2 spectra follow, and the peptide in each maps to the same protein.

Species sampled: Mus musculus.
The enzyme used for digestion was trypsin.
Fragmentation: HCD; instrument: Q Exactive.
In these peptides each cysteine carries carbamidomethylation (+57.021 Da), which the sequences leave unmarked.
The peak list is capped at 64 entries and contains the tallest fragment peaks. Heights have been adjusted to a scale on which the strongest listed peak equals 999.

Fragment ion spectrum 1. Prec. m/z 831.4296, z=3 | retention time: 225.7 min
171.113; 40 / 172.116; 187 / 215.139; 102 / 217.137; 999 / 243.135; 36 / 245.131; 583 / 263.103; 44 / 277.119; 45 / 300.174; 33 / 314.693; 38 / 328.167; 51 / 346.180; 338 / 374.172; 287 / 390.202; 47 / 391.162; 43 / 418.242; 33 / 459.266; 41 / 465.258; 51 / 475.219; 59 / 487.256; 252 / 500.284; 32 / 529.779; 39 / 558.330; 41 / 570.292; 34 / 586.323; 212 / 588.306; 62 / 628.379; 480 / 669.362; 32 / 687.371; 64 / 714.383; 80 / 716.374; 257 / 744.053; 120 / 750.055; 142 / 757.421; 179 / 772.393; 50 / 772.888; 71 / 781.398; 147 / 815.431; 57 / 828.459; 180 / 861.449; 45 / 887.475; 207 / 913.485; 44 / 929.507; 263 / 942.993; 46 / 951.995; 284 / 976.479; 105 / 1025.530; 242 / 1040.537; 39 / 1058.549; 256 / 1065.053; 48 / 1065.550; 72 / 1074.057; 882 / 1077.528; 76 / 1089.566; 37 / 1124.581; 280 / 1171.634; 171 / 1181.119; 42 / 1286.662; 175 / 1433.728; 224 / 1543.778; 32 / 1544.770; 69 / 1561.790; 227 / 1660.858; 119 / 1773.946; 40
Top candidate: MLTPFELVQFDIETAEPLRDK - 0.99
Annotated peaks: 215.14 = internal LT; 217.14 = a2; 243.14 = internal EL; 245.13 = b2; 263.10 = internal FD; 277.12 = internal FE; 314.69 = y5²⁺; 328.17 = b3-H2O; 346.18 = b3; 374.17 = internal PFE; 390.20 = internal FEL; 391.16 = internal QFD; 418.24 = y3; 465.26 = y8²⁺; 475.22 = internal TPFE; 487.26 = internal PFEL; 529.78 = y9²⁺; 586.32 = y10²⁺; 628.38 = y5; 714.38 = internal PFELVQ; 716.37 = y18³⁺; 750.06 = y19³⁺; 757.42 = y6; 772.39 = y13-H2O²⁺; 772.89 = y13-NH3²⁺; 781.40 = y13²⁺; 828.46 = y7; 887.48 = y15²⁺; 913.49 = b8-H2O; 929.51 = y8; 942.99 = y16-H2O²⁺; 952.00 = y16²⁺; 1025.53 = y17²⁺; 1040.54 = y9-H2O; 1058.55 = y9; 1065.05 = y18-H2O²⁺; 1065.55 = y18-NH3²⁺; 1074.06 = y18²⁺; 1124.58 = y19²⁺; 1171.63 = y10; 1181.12 = y20²⁺; 1286.66 = y11; 1433.73 = y12; 1543.78 = y13-H2O; 1544.77 = y13-NH3; 1561.79 = y13; 1660.86 = y14; 1773.95 = y15

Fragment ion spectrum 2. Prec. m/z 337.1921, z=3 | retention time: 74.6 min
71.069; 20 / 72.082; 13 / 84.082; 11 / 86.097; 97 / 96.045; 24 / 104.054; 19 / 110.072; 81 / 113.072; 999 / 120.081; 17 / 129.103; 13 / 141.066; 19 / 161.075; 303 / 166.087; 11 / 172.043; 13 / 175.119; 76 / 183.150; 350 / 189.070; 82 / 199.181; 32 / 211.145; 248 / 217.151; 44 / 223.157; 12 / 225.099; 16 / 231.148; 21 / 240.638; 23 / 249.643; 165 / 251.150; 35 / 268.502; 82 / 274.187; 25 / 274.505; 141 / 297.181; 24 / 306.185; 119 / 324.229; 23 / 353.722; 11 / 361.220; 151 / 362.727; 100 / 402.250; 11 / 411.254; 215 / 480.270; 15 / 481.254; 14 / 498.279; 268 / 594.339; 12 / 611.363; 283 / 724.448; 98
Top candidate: GMPLLHSVR - 0.99
Annotated peaks: 72.08 = imm(V); 86.10 = imm(L/I); 104.05 = imm(M); 110.07 = imm(H); 161.08 = a2; 175.12 = y1; 183.15 = internal PL-CO; 189.07 = b2; 211.15 = internal PL; 223.16 = internal LH-CO; 225.10 = internal HS; 240.64 = y4-H2O²⁺; 249.64 = y4²⁺; 251.15 = internal LH; 274.19 = y2; 274.51 = y7³⁺; 297.18 = y5-H2O²⁺; 306.19 = y5²⁺; 324.23 = internal PLL; 353.72 = y6-H2O²⁺; 361.22 = y3; 362.73 = y6²⁺; 402.25 = y7-H2O²⁺; 411.25 = y7²⁺; 480.27 = y4-H2O; 481.25 = y4-NH3; 498.28 = y4; 594.34 = y5-NH3; 611.36 = y5; 724.45 = y6

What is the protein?
Long-chain fatty acid transport protein 5 (Slc27a5, Q4LDG0).

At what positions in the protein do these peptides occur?
GMPLLHSVR (209-217), MLTPFELVQFDIETAEPLRDK (459-479).

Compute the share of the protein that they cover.
A total of 30 of 689 residues (4%).